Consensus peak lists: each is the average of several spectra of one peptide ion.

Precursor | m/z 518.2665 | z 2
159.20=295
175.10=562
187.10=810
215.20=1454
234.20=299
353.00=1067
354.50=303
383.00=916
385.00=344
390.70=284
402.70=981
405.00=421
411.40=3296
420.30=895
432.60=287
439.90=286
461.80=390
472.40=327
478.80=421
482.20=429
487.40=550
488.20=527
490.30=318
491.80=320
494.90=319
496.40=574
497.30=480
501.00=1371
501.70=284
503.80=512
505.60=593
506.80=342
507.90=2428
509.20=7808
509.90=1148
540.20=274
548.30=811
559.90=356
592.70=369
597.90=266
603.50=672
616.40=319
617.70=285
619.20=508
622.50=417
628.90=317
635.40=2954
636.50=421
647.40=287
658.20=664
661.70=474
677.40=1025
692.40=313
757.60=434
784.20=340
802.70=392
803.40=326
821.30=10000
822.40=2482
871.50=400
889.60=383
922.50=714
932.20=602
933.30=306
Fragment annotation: 821.30 -> y6, 509.20 -> p-H2O(2+), 411.40 -> y6(2+), 635.40 -> y5, 822.40 -> y6 isotope, 215.20 -> b2, 420.30 -> y3, 548.30 -> y4, 187.10 -> a2, 922.50 -> y7, 636.50 -> y5 isotope, 871.50 -> b7-H2O, 461.80 -> y7(2+), 889.60 -> b7, 803.40 -> y6-H2O, 616.40 -> b5, 234.20 -> y2, 159.20 -> imm W
Likeliest peptide: LTWSQWSK
P(correct): 99%
Mods: none
Matched intensity: 58%
Backbone bonds with an ion: 7 of 7
Species: Schizosaccharomyces pombe

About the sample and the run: Species: Schizosaccharomyces pombe. Acquired with CID fragmentation. Low-resolution MS/MS; allow 0.5 m/z on fragment masses.